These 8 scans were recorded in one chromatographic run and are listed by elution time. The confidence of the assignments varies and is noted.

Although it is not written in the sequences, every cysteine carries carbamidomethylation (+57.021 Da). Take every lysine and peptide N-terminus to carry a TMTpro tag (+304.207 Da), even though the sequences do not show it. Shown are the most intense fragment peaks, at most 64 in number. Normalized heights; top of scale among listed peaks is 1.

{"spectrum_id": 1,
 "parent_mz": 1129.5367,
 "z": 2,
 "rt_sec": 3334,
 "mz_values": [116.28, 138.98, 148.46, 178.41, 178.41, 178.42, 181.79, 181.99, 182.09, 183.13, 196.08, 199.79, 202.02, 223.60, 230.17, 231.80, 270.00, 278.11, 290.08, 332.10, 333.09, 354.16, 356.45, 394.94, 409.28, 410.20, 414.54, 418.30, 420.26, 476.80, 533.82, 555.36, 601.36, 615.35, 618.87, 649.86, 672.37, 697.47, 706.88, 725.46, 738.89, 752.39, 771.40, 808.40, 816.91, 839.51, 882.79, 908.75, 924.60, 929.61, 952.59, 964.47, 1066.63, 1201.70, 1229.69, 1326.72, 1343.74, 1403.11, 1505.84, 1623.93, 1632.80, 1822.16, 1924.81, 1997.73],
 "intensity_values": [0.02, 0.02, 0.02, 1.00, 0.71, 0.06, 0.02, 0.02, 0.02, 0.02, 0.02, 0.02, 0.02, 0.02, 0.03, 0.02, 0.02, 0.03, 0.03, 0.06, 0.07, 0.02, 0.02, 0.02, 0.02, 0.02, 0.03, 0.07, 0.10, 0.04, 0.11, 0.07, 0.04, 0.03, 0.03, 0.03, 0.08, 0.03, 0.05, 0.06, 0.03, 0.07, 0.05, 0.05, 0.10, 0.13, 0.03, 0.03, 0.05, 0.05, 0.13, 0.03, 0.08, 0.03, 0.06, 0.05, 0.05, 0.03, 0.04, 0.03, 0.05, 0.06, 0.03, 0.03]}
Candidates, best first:
1. LHGLNINYNCEICGNY [high]
Theoretical neutral mass: 2257.0581 Da
Cleavages seen: 10 of 15
Protein's organism: Homo sapiens
Fragment assignments: {"b(5)": 839.51, "b(6)": 952.59, "b(11)++": 816.91, "b(7)": 1066.63, "b(9)++": 672.37, "b(1)": 418.30, "b(2)": 555.36, "b(10)++": 752.39, "internal-CGN": 332.10, "b(4)": 725.46, "b(8)": 1229.69, "b(11)": 1632.80, "a(6)": 924.60, "b(11)-NH3++": 808.40, "b(9)-NH3": 1326.72, "b(9)": 1343.74, "b(8)++": 615.35, "a(8)": 1201.70, "y(2)-H2O": 278.11, "a(4)": 697.47}

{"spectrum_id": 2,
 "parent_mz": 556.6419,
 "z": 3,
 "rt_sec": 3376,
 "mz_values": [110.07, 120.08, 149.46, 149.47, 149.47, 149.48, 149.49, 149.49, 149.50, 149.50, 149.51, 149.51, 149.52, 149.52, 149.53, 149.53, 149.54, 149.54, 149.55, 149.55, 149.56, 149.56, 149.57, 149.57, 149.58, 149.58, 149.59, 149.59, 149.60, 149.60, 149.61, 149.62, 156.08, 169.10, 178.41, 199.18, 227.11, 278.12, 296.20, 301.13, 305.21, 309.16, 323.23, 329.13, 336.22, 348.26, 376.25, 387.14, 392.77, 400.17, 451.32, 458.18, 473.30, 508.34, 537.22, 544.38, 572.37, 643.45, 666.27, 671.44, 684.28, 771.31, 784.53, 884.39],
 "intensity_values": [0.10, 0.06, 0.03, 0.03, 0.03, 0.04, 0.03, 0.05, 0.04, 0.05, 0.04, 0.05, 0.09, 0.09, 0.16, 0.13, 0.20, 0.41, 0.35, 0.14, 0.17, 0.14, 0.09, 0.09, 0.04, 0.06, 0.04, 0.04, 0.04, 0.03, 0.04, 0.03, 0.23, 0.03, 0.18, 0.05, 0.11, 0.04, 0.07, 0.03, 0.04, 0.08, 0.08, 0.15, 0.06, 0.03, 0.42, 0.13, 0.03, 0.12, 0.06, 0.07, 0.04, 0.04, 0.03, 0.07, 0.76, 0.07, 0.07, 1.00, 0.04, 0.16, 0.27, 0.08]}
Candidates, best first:
1. APVVLLSEPACAH [high]
Theoretical neutral mass: 1666.9037 Da
Cleavages seen: 12 of 12
Protein's organism: Homo sapiens
Fragment assignments: {"b(4)": 671.44, "b(3)": 572.37, "b(1)": 376.25, "b(5)": 784.53, "y(1)": 156.08, "y(7)": 771.31, "internal-PAC": 329.13, "y(3)": 387.14, "internal-PACA": 400.17, "y(2)": 227.11, "immonium H": 110.07, "y(8)": 884.39, "a(3)": 544.38, "y(6)-H2O": 666.27, "a(4)": 643.45, "y(4)": 458.18, "internal-PVV": 296.20, "y(5)++": 278.12, "whole tag": 305.21, "y(6)": 684.28, "b(2)": 473.30, "internal-PA": 169.10, "a(1)": 348.26}

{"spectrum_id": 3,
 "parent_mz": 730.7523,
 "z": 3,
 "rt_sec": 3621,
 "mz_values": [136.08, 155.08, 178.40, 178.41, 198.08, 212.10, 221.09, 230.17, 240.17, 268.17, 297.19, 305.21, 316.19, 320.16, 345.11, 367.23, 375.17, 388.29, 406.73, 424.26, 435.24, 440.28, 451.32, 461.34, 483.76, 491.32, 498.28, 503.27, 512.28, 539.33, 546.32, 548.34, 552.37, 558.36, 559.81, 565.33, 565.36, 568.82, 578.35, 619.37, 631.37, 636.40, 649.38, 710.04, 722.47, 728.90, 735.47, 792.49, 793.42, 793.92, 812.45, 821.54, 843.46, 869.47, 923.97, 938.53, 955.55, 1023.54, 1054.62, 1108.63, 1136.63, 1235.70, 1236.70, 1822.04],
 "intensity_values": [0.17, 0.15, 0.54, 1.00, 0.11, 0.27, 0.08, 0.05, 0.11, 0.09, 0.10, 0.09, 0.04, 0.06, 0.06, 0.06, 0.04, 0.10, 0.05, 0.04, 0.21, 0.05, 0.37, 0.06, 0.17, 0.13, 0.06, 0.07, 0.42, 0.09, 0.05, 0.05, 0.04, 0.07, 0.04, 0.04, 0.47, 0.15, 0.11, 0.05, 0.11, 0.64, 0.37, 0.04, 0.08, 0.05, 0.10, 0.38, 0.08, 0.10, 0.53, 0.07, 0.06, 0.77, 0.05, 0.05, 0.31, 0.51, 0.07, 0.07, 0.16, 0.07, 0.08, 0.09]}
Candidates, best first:
1. SVSAYGPGLVYGVANK [high]
Theoretical neutral mass: 2189.2341 Da
Cleavages seen: 13 of 15
Protein's organism: Homo sapiens
Fragment assignments: {"b(6)": 869.47, "y(3)": 636.40, "b(5)": 812.45, "b(8)": 1023.54, "y(2)": 565.36, "y(5)": 792.49, "b(4)": 649.38, "y(1)": 451.32, "y(6)": 955.55, "internal-GPG": 212.10, "immonium Y": 136.08, "b(9)": 1136.63, "internal-GP": 155.08, "b(2)": 491.32, "b(3)": 578.35, "b(4)-H2O": 631.37, "y(4)": 735.47, "internal-PGL": 268.17, "whole tag": 305.21, "b(10) isotope": 1236.70, "internal-YG": 221.09, "y(7)": 1054.62, "b(10)": 1235.70, "a(9)": 1108.63, "internal-VYG": 320.16, "internal-PGLV": 367.23, "y(3)-NH3": 619.37, "y(2)-NH3": 548.34, "y(6)-NH3": 938.53, "internal-YGPG": 375.17}

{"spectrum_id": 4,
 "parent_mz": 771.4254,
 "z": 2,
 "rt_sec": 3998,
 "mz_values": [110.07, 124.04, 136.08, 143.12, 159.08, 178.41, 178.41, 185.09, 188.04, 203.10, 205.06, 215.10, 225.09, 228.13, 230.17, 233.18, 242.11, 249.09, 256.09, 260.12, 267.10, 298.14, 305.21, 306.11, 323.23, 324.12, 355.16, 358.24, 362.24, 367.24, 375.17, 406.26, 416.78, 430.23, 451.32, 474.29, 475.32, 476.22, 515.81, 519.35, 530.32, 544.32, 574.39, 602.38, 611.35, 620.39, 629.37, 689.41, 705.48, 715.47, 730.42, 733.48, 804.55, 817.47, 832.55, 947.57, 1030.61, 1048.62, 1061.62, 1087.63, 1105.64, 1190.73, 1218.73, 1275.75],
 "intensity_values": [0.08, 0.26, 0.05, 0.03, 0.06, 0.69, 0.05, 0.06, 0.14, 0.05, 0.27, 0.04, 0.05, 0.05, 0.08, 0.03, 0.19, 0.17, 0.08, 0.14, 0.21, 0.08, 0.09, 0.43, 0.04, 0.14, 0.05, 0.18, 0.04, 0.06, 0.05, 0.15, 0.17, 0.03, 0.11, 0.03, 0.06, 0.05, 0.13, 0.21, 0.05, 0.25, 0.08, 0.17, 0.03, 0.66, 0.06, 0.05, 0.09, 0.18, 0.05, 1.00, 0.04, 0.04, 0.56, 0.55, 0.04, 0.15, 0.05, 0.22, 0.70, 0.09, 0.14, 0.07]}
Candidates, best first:
1. TLTIVDTGIGM(ox)T [low]
2. TLTLVDTGIGM(ox)T [low]
Mass alone cannot separate the I and L versions.
Fragment assignments (top candidate): {"b(4)": 733.48, "b(8)": 1105.64, "b(3)": 620.39, "b(5)": 832.55, "b(6)": 947.57, "y(3)-H2O": 306.11, "internal-GM(ox)": 205.06, "b(8)-H2O": 1087.63, "b(2)": 519.35, "y(2)": 267.10, "b(4)-H2O": 715.47, "b(3)-H2O": 602.38, "y(2)-H2O": 249.09, "b(7)": 1048.62, "b(1)": 406.26, "b(9)": 1218.73, "y(3)-CH4SO": 260.12, "y(3)": 324.12, "whole tag": 305.21, "a(4)": 705.48, "a(9)": 1190.73, "b(10)": 1275.75, "internal-TG": 159.08, "internal-GIGM(ox)": 375.17, "y(2)-CH4SO": 203.10, "y(5)-H2O": 476.22, "internal-GIG": 228.13, "internal-VD": 215.10, "a(5)": 804.55, "b(7)-H2O": 1030.61, "y(5)-CH4SO": 430.23}

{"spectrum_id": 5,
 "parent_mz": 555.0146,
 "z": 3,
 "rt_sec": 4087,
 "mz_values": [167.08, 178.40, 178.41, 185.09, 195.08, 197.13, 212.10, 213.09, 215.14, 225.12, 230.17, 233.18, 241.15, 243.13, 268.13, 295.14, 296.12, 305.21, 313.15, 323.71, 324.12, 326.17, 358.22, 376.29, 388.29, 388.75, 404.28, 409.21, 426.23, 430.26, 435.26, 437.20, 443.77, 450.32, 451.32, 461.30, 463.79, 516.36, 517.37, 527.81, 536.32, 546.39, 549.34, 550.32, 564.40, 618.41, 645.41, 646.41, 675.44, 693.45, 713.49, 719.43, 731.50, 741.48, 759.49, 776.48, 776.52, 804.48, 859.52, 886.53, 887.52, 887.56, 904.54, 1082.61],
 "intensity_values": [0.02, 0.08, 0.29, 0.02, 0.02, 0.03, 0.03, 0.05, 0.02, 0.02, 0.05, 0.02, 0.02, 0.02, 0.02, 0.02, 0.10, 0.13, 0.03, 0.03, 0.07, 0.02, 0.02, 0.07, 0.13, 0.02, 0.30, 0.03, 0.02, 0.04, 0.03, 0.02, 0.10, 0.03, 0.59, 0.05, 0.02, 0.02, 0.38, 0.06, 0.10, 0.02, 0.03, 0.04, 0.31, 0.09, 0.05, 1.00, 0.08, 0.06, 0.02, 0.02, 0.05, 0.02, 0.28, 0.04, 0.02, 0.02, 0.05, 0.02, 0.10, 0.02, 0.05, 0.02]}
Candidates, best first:
1. VLELQT(-h2o)ELK [fairly high]
Theoretical neutral mass: 1662.0213 Da
Cleavages seen: 8 of 8
Protein's organism: Homo sapiens
Fragment assignments: {"b(3)": 646.41, "y(1)": 451.32, "b(2)": 517.37, "y(2)": 564.40, "b(1)": 404.28, "b(4)": 759.49, "whole tag": 305.21, "y(5)-H2O++": 443.77, "y(5)-NH3": 887.52, "a(3)": 618.41, "y(3)-H2O": 675.44, "a(1)": 376.29, "y(3)": 693.45, "y(5)": 904.54, "internal-T(-h2o)E": 213.09, "a(4)": 731.50, "y(4)": 776.48, "precursor-NH3+++": 549.34, "internal-QT(-h2o)": 212.10, "internal-T(-h2o)E-CO": 185.09, "y(2)-H2O": 546.39, "internal-LE": 243.13, "b(7)-NH3": 1082.61, "internal-LE-H2O": 225.12, "y(4)++": 388.75, "y(5)-H2O": 886.53, "internal-T(-h2o)E-H2O": 195.08, "b(4)-H2O": 741.48, "internal-LE-CO": 215.14, "internal-T(-h2o)EL": 326.17}

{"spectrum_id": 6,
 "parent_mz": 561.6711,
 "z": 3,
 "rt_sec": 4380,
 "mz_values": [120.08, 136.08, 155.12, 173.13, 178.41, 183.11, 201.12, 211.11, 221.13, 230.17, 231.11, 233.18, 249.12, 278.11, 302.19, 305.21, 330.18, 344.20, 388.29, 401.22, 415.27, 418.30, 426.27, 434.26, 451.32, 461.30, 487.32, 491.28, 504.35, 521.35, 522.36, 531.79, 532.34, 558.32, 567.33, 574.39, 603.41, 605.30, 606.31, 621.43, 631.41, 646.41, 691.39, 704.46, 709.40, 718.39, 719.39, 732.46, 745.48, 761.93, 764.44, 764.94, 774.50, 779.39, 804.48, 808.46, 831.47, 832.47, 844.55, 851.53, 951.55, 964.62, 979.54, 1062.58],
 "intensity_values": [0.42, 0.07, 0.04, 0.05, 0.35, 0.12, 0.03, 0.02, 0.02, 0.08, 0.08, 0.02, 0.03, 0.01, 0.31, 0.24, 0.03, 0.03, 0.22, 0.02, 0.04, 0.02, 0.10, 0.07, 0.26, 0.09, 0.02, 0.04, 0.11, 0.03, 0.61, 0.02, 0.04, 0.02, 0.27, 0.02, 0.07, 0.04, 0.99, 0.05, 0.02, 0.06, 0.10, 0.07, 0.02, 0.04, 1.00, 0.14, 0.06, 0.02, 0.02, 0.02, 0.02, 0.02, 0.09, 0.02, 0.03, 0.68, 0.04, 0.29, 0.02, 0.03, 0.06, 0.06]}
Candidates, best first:
1. EGDLLFT(-h2o)VAK [fairly high]
Theoretical neutral mass: 1681.9900 Da
Cleavages seen: 9 of 9
Protein's organism: Homo sapiens
Fragment assignments: {"b(4)": 719.39, "b(3)": 606.31, "b(5)": 832.47, "y(2)": 522.36, "immonium F": 120.08, "y(5)": 851.53, "y(1)": 451.32, "whole tag": 305.21, "internal-T(-h2o)V": 183.11, "y(2)-H2O": 504.35, "y(5)++": 426.27, "a(4)": 691.39, "a(5)": 804.48, "internal-FT(-h2o)": 231.11, "b(1)": 434.26, "y(3)-H2O": 603.41, "y(4)": 704.46, "b(6)": 979.54, "b(7)": 1062.58, "y(3)": 621.43, "internal-T(-h2o)V-CO": 155.12, "b(2)": 491.28, "internal-FT(-h2o)V": 330.18, "y(6)": 964.62, "internal-LFT(-h2o)": 344.20, "a(6)": 951.55, "internal-FT(-h2o)VA": 401.22}

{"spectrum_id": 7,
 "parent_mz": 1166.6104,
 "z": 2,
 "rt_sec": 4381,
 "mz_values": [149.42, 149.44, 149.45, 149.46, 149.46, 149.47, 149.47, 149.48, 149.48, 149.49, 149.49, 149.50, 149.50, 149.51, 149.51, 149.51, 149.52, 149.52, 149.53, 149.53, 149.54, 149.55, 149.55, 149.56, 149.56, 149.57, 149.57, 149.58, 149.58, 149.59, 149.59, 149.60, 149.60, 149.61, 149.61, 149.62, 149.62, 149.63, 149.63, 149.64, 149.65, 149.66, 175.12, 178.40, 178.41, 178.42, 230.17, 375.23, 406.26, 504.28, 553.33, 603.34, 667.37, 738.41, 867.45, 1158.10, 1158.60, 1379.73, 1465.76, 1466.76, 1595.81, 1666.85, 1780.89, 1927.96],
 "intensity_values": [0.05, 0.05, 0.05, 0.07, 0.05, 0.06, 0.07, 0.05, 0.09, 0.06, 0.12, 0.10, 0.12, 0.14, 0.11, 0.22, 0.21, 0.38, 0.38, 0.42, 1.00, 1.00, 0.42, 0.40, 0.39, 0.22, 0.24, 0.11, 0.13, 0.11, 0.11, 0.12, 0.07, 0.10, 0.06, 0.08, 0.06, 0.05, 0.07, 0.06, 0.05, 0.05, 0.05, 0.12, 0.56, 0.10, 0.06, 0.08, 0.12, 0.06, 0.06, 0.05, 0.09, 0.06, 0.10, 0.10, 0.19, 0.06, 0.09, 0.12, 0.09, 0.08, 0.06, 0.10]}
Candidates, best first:
1. TFNAESNGSYLQLVEISR [fairly high]
Theoretical neutral mass: 2331.2031 Da
Cleavages seen: 9 of 17
Protein's organism: Bos taurus
Fragment assignments: {"precursor-NH3++ isotope": 1158.60, "y(13) isotope": 1466.76, "b(1)": 406.26, "precursor-NH3++": 1158.10, "b(5)": 867.45, "b(3)": 667.37, "y(13)": 1465.76, "y(3)": 375.23, "b(2)": 553.33, "y(4)": 504.28, "b(4)": 738.41, "y(5)": 603.34, "y(1)": 175.12}

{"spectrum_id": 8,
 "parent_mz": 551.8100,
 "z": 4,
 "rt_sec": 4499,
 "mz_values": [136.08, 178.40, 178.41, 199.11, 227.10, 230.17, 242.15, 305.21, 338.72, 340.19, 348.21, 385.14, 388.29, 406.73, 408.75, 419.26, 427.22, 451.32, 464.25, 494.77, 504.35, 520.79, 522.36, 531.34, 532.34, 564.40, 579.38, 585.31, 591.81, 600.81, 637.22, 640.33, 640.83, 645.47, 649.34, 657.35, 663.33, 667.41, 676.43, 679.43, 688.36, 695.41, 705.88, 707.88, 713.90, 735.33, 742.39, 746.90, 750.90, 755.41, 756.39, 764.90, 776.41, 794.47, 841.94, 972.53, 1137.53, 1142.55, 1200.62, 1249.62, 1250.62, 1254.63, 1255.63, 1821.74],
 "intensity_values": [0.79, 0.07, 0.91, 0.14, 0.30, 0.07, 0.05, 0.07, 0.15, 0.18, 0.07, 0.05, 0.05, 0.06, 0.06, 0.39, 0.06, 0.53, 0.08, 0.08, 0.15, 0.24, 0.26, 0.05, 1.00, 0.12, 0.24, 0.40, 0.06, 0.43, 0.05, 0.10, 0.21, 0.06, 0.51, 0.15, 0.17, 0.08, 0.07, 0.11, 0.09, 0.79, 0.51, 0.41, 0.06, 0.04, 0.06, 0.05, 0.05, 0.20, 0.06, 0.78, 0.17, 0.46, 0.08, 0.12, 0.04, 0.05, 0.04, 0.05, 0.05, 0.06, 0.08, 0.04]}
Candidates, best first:
1. NIYVLQELDNPGAK with a sodium ion in place of a proton (+21.982 Da) (unlocalised) [fairly high]
Protein's organism: Homo sapiens
Fragment assignments: {"b(2)": 532.34, "immonium Y": 136.08, "b(3)": 695.41, "y(1)": 451.32, "y(10)++": 705.88, "y(9)++": 649.34, "b(4)": 794.47, "y(8)++": 585.31, "b(1)": 419.26, "y(2)": 522.36, "y(7)++": 520.79, "y(3)": 579.38, "y(9)-NH3++": 640.83, "y(11)++": 755.41, "a(2)": 504.35, "y(4)++": 338.72, "y(9)-H2O++": 640.33, "y(6)++": 464.25, "a(3)": 667.41, "y(4)": 676.43, "whole tag": 305.21, "internal-LQ": 242.15, "y(11)-NH3++": 746.90}

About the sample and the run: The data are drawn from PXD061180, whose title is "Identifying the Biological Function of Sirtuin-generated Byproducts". Species: Homo sapiens. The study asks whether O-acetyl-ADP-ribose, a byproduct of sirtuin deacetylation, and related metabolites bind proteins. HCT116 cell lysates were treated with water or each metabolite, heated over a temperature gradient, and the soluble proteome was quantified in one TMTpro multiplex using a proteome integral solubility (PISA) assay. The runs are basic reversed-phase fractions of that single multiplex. Experimental condition: strain: HCT116; material: cell lysate; extract: soluble fraction after 48-58 °C heat gradient; multiplexed treatments: water control, O-acetyl-ADP-ribose, ADP-ribose, nicotinamide, NAD, AMP (1 mM each). The peptides come from proteins digested with trypsin. Acquisition: HCD on Orbitrap Fusion Lumos.